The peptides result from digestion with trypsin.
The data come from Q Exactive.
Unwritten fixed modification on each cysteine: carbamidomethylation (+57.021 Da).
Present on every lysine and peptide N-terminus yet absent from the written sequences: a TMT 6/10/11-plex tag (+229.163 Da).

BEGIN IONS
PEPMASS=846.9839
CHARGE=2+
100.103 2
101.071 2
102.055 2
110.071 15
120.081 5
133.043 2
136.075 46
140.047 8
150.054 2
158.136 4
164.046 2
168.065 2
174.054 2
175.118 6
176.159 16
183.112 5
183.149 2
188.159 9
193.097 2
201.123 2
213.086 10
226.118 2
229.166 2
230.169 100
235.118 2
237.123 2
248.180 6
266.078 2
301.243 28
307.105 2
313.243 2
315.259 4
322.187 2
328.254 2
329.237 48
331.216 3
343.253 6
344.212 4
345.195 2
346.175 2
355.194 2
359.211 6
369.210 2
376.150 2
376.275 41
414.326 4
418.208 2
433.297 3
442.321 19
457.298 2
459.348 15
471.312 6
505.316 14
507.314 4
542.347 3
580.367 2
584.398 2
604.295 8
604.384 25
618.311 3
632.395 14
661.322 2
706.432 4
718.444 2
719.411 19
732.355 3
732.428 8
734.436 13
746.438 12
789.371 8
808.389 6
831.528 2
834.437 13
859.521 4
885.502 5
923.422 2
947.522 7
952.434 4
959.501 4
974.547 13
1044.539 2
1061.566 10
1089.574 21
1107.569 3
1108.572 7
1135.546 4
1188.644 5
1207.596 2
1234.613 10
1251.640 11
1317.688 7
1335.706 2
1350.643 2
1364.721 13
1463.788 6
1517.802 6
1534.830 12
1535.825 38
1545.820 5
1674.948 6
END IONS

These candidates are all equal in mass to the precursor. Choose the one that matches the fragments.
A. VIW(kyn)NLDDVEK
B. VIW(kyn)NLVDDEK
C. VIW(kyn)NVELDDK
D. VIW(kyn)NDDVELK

VIW(kyn)NLDDVEK, choice A.

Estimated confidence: 90%
Fragment ions: 230.17 whole tag; 329.24 b1; 376.28 y1; 301.24 a1; 604.38 y3; 1089.57 b7; 442.32 b2; 719.41 y4; 632.40 b3; 505.32 y2; 1364.72 y9; 834.44 y5; 974.55 b6; 746.44 b4; 1251.64 y8; 1061.57 y7; 1234.61 y8-NH3; 1317.69 b9; 947.52 y6; 1188.64 b8; 414.33 a2; 859.52 b5; 831.53 a5; 1044.54 y7-NH3; 718.44 a4; 102.06 immonium E; 418.21 int(IW(kyn)N)